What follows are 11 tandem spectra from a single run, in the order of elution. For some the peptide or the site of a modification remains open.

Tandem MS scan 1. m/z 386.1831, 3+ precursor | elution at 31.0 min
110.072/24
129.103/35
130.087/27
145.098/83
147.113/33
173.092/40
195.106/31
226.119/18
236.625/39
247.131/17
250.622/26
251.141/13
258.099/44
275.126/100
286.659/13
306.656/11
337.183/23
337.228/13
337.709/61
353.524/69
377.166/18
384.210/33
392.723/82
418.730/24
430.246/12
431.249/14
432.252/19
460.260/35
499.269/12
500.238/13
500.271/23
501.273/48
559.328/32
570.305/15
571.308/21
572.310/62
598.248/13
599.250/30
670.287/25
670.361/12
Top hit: HHPQVLS[+79.9663]MK (very high, 99%)
PTMs: phosphorylation on S7
Precursor mass error: +1.3 ppm
Neutral mass: 1155.527 Da
Residues whose order the peaks leave open: P3-Q4, V5-M8
Peak assignments: b(2) (275.126), y(7)-H3PO4(2+) (392.723), prec-H3PO4(3+) (353.524), y(4)-H3PO4 (460.260), y(1)-H2O (129.103), y(1) (147.113), y(5)-H3PO4 (559.328), y(1)-NH3 (130.087), b(4)(2+) (250.622), immonium H (110.072), a(2) (247.131), b(4) (500.238)

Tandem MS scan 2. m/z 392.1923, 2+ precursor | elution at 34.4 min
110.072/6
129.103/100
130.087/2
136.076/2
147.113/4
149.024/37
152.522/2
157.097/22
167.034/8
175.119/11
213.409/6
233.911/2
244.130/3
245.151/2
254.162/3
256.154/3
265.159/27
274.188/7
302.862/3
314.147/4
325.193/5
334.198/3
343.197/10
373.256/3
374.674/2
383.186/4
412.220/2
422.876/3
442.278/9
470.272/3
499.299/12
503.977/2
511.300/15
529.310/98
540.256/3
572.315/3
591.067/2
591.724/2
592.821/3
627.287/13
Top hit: GVSS[+79.9663]VVR (very high, 99%)
PTMs: phosphorylation on S4
Precursor mass error: +1.6 ppm
Neutral mass: 782.370 Da
Residues whose order the peaks leave open: G1-V2
Peak assignments: a(2) (129.103), y(5)-H3PO4 (529.310), y(5)-H3PO4(2+) (265.159), b(2) (157.097), y(5) (627.287), y(1) (175.119), y(4)-H3PO4 (442.278), y(2) (274.188), y(5)(2+) (314.147), prec-H2O(2+) (383.186), y(3) (373.256), y(4) (540.256), b(3) (244.130), b(5)-H3PO4 (412.220)

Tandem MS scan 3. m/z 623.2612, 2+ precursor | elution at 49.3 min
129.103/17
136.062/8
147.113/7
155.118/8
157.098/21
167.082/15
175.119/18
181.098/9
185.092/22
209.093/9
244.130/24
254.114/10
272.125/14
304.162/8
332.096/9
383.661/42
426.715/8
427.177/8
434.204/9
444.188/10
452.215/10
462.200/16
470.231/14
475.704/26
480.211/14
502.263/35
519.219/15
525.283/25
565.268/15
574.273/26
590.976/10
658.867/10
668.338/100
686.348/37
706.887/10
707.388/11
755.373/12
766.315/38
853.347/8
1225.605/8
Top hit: [-17.0265]-QPSPSPS[+79.9663]PTER (high, 95%)
PTMs: cyclisation to pyroglutamate on the N-terminus and phosphorylation on S7
Precursor mass error: +0.3 ppm
Neutral mass: 1244.508 Da
Residues whose order the peaks leave open: Q1-P2, P6-S7, P8-T9
Peak assignments: y(6)-H3PO4 (668.338), y(6)(2+) (383.661), y(6) (766.315), y(4) (502.263), y(8)(2+) (475.704), prec-H3PO4(2+) (574.273), internal-PS (185.092), internal-PS-CO (157.098), y(1) (175.119), b(5)-H2O (462.200), internal-PS-H2O (167.082), y(9)(2+) (519.219), b(5) (480.211), y(9)-H3PO4(2+) (470.231), internal-SPS (272.125), y(7)-H3PO4 (755.373), internal-SPS-H2O (254.114), a(5) (452.215), b(2) (209.093), a(2) (181.098), y(7)(2+) (427.177), y(2) (304.162), y(8)-H3PO4(2+) (426.715), y(7) (853.347)

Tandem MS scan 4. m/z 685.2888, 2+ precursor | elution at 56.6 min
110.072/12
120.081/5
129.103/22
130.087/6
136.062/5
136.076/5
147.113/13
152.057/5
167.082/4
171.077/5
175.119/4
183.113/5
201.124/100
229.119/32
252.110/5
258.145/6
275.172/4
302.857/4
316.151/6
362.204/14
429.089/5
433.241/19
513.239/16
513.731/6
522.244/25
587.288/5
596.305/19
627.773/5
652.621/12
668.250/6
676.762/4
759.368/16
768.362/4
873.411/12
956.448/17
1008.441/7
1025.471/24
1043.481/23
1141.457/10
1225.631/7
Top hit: DIST[+79.9663]NYYASQK (very high, 98%)
PTMs: phosphorylation on T4
Precursor mass error: +2.3 ppm
Neutral mass: 1368.563 Da
Residues whose order the peaks leave open: none
Peak assignments: a(2) (201.124), b(2) (229.119), y(9)-H3PO4(2+) (522.244), y(9)-H3PO4 (1043.481), y(1)-H2O (129.103), y(5) (596.305), y(4) (433.241), y(8)-H3PO4 (956.448), y(6) (759.368), y(3) (362.204), y(1) (147.113), y(7) (873.411), y(9) (1141.457), y(2)-NH3 (258.145), b(3) (316.151), y(1)-NH3 (130.087), immonium Y (136.076), y(10)(2+) (627.773), y(2) (275.172)

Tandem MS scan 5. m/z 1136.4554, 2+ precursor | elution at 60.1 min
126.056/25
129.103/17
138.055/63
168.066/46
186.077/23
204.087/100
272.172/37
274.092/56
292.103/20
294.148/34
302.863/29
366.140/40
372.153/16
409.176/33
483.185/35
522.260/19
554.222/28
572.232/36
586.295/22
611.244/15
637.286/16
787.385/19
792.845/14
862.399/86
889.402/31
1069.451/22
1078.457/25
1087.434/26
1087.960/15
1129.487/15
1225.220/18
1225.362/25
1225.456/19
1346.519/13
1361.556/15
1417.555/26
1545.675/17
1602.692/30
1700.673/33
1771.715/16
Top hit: EENQAGPEATTS[+79.9663]DPQDLDM[+15.9949]K (moderate, 65%) / EENQAGPEATT[+79.9663]SDPQDLDM[+15.9949]K (very low, 20%) / EENQAGPEAT[+79.9663]TSDPQDLDM[+15.9949]K (very low, 10%)
Neutral mass: 2270.896 Da
Peak assignments for the leading candidate: y(7) (862.399), b(5) (572.232), b(4)-H2O (483.185), y(2) (294.148), y(3) (409.176), y(15) (1700.673), y(15)-H3PO4 (1602.692), b(5)-H2O (554.222), y(12) (1417.555), y(4) (522.260), y(1)-H2O (129.103), y(14)-H3PO4 (1545.675), y(16) (1771.715), internal-ENQ (372.153), y(5) (637.286), b(6)-H2O (611.244), y(11) (1346.519)

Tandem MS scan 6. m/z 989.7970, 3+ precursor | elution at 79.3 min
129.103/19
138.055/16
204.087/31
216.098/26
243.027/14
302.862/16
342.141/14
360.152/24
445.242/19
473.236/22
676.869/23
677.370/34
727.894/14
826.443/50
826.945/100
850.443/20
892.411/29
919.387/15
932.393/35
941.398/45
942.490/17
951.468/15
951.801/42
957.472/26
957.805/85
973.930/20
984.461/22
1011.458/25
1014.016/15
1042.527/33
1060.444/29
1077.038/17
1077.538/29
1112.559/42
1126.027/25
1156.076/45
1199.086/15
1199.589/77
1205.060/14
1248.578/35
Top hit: TNSGISSAS[+79.9663]GGSTEPTTPDSERPAQALLR (very low, 20%) / TNSGISS[+79.9663]ASGGSTEPTTPDSERPAQALLR (very low, 15%) / TNSGISSASGGS[+79.9663]TEPTTPDSERPAQALLR (very low, 15%) / TNSGISSASGGST[+79.9663]EPTTPDSERPAQALLR (very low, 5%) / something else (low, 45%)
Neutral mass: 2966.369 Da
Peak assignments for the leading candidate: y(15)(2+) (826.443), y(12)(2+) iso1 (677.370), b(2) (216.098), b(4) (360.152), y(12)(2+) (676.869), b(5) (473.236), a(5) (445.242), y(24)-H3PO4(2+) (1199.086), b(4)-H2O (342.141)

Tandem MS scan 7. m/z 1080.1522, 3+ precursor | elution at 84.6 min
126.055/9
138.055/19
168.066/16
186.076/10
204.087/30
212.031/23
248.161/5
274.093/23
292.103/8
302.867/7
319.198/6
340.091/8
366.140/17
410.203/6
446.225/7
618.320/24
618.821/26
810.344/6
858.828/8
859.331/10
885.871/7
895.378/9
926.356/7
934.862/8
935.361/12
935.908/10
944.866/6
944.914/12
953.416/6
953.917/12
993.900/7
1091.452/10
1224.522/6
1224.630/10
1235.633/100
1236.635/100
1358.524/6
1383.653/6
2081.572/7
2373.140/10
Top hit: S[+79.9663]ATPATDGRAT[+79.9663]PATEESTVPTTQSSAMLATK (very low, 30%) / SAT[+79.9663]PATDGRAT[+79.9663]PATEESTVPTTQSSAMLATK (very low, 20%) / something else (low, 50%)
Neutral mass: 3237.435 Da
Peak assignments for the leading candidate: y(12) iso1 (1236.635), y(12) (1235.633), y(12)(2+) iso1 (618.821), y(12)(2+) (618.320), b(19)-H3PO4(2+) iso1 (953.917), b(16)(2+) iso1 (859.331), b(11)-H3PO4 (1091.452), b(3) (340.091), b(16)(2+) (858.828), b(19)-NH3(2+) (993.900), b(5)-H3PO4 (410.203), b(19)-H3PO4(2+) (953.416), y(3) (319.198), y(2) (248.161)

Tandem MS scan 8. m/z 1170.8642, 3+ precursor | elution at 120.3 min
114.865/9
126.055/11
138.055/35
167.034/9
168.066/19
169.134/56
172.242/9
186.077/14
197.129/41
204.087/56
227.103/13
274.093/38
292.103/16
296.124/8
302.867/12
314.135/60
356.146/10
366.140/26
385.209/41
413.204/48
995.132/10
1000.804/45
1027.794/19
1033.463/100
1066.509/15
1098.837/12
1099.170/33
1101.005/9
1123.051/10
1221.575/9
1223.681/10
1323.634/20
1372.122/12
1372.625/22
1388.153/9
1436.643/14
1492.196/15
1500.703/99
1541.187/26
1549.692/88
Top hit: TDPVPEEGEDVAATISATETLS[+79.9663]EEEQEELRR (very low, 30%) / TDPVPEEGEDVAATIS[+79.9663]ATETLSEEEQEELRR (very low, 25%) / TDPVPEEGEDVAATISATET[+79.9663]LSEEEQEELRR (very low, 15%) / TDPVPEEGEDVAATISAT[+79.9663]ETLSEEEQEELRR (very low, 10%) / something else (very low, 20%)
Neutral mass: 3509.571 Da
Peak assignments for the leading candidate: y(27)(2+) (1549.692), b(3) (314.135), b(4) (413.204), a(4) (385.209), y(29)(3+) iso1 (1099.170), y(27)-NH3(2+) (1541.187), y(24)(2+) iso1 (1372.625), y(25)(2+) (1436.643), y(24)(2+) (1372.122), y(29)(3+) (1098.837), y(20)-H3PO4(2+) (1123.051), internal-PEE (356.146), y(18)(2+) (1101.005), y(21)(2+) (1221.575), b(3)-H2O (296.124)

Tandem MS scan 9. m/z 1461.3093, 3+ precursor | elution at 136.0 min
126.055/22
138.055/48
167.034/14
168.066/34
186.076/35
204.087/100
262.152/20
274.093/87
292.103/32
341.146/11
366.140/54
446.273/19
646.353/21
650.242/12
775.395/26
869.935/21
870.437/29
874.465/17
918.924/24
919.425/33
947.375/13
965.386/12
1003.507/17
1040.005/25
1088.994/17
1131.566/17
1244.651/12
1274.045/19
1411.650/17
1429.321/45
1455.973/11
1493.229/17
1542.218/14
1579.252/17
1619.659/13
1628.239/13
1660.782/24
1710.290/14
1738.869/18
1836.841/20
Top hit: GDEGAGYTDVYGDYRPLFDNPQDPDNVS[+79.9663]LQEVEAEALSR (high, 90%)
PTMs: phosphorylation on S28
Precursor mass error: +2.0 ppm
Neutral mass: 4380.906 Da
Residues whose order the peaks leave open: G1-Y7, T8-V10, Y11-R15, P16-N20, P21-D23, P24-V27, A34-E35, A36-L37, S38-R39
Peak assignments: y(16)(2+) iso1 (919.425), y(16)-H3PO4(2+) iso1 (870.437), y(7) (775.395), y(19)-H3PO4(2+) (1040.005), y(16)(2+) (918.924), y(6) (646.353), y(16)-H3PO4(2+) (869.935), y(2) (262.152), y(16) (1836.841), y(4) (446.273), y(16)-H3PO4 (1738.869), y(19)(2+) (1088.994), y(8) (874.465), y(12) (1411.650), y(10) (1131.566), y(9) (1003.507), b(10)-H2O (947.375), b(15) (1619.659), b(10) (965.386), y(11) (1244.651), b(7) (650.242), internal-PQD (341.146)

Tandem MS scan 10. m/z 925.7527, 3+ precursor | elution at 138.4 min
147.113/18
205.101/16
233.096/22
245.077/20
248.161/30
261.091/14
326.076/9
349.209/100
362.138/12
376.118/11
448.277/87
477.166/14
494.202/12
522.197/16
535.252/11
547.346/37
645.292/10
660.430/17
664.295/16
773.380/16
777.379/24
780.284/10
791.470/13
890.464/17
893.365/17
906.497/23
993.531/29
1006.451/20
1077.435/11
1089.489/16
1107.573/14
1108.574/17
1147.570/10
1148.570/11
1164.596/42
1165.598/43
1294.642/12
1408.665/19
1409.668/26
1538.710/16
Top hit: ASS[+79.9663]PVEELLTMEDEGNSDMLVVTTK (moderate, 80%) / AS[+79.9663]SPVEELLTMEDEGNSDMLVVTTK (very low, 20%)
Neutral mass: 2774.236 Da
Peak assignments for the leading candidate: y(3) (349.209), y(4) (448.277), y(11) iso1 (1165.598), y(11) (1164.596), y(5) (547.346), y(2) (248.161), y(9) (993.531), y(13) iso1 (1409.668), y(8) (906.497), internal-TM (233.096), internal-ED (245.077), b(9) (1006.451), y(13) (1408.665), y(1) (147.113), y(6) (660.430), y(10) iso1 (1108.574), b(8) (893.365), b(10)-H2O (1089.489), internal-TM-CO (205.101), b(5) (522.197), internal-TMED (477.166), y(10) (1107.573), internal-ME (261.091), y(7) (791.470), a(5) (494.202), internal-TME (362.138), y(11)-NH3 iso1 (1148.570), internal-MED (376.118), b(7) (780.284), y(11)-NH3 (1147.570), b(3) (326.076)

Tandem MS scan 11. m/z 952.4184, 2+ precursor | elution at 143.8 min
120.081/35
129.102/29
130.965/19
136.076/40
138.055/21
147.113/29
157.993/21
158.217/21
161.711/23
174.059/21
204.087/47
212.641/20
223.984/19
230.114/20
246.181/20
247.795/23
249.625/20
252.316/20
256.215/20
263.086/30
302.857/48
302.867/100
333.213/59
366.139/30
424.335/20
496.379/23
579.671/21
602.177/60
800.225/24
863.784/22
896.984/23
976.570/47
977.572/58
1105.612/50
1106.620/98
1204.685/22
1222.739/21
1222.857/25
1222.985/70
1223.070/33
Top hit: [+42.0106]-MDDS[+79.9663]EVESTASILASVK (high, 90%)
PTMs: acetylation on the N-terminus and phosphorylation on S4
Precursor mass error: +2.8 ppm
Neutral mass: 1902.822 Da
Residues whose order the peaks leave open: D2-E5, S8-A14
Peak assignments: b(5)-H3PO4 (602.177), y(3) (333.213), y(11) (1105.612), y(10) (976.570), y(1) (147.113), y(1)-H2O (129.102), y(12) (1204.685), b(1) (174.059), y(2) (246.181)

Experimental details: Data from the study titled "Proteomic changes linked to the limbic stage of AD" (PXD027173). The biological source of the sample is Homo sapiens. Sample conditions: material: brain tissue, entorhinal cortex; clinical group: Alzheimer's disease (Braak stage III-IV); extract: Fe(III)-IMAC phosphopeptide enrichment. Digest: trypsin. The peptide ions were fragmented by HCD; the mass spectrometer was Q Exactive HF.